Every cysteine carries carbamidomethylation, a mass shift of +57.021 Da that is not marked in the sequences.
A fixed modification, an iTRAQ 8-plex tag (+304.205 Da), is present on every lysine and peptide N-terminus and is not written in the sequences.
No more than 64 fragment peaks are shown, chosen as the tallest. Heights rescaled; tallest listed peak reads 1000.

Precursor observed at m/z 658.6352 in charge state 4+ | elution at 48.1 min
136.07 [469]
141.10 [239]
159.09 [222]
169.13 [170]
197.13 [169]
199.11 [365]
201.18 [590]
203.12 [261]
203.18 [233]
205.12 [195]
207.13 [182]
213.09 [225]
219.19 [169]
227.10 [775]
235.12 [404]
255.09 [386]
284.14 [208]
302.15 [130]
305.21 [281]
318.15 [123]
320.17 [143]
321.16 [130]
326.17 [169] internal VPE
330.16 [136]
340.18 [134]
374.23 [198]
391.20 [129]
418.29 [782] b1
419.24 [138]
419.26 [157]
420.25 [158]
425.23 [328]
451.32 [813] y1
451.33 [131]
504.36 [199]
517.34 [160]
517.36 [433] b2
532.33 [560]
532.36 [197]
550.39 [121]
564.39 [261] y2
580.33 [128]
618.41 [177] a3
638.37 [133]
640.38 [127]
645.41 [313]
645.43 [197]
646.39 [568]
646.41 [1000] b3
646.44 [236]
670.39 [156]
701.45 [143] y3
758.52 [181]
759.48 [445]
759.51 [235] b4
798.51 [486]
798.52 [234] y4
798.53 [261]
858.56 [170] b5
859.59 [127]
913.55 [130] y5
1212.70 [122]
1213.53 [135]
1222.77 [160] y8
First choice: LVEIVPELPDPVLDPHIK
Confidence: 99%
PTMs: only the fixed ones | Theoretical neutral mass: 2630.5508 Da | Precursor error: -14.9 ppm | Intensity explained: 27% | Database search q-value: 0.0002 | Protein match: Histidinol dehydrogenase, chloroplastic (Ahy_B04g069882, A0A444ZDW2)

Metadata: Organism: Arachis hypogaea. Sample conditions: run type: fraction series; material: shell; extract: high-pH reversed-phase peptide fraction; itraq channels: mixed treatment conditions. Peptides were produced with trypsin as the protease. Recorded on TripleTOF 5600.